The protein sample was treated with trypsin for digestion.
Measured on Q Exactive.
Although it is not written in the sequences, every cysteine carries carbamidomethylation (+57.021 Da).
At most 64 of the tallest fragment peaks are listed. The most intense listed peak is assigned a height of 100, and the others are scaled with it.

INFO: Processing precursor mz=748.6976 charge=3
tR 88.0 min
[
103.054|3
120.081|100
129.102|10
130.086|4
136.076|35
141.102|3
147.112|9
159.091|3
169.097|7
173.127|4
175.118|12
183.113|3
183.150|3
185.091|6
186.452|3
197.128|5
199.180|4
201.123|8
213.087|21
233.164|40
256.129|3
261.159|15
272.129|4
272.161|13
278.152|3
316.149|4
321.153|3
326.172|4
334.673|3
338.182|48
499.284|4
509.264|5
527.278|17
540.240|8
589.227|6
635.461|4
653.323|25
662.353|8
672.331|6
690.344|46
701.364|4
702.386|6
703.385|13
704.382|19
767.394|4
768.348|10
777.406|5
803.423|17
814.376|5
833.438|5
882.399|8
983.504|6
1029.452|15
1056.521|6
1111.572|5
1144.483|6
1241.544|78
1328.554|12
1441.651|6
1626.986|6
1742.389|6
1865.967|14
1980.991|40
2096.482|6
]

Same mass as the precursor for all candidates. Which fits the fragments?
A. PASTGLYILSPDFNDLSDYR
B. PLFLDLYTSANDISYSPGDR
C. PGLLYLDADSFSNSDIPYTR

PASTGLYILSPDFNDLSDYR, listed as A.

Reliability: 99%
Fragment annotation:
120.081: F immonium
136.076: Y immonium
141.102: a2
169.097: b2
173.127: LS-CO internal
175.118: y1
183.113: LS-H2O internal
185.091: SP internal
201.123: LS internal
213.087: PD internal
256.129: b3
272.161: TGL internal
316.149: DLS internal
321.153: y2-NH3
338.182: y2
499.284: a6
509.264: b6-H2O
527.278: b6
540.240: y4
589.227: PDFND internal
653.323: y5
662.353: a7
672.331: b7-H2O
690.344: b7
768.348: y6
803.423: b8
882.399: y7
1029.452: y8
1144.483: y9
1241.544: y10
1328.554: y11
1441.651: y12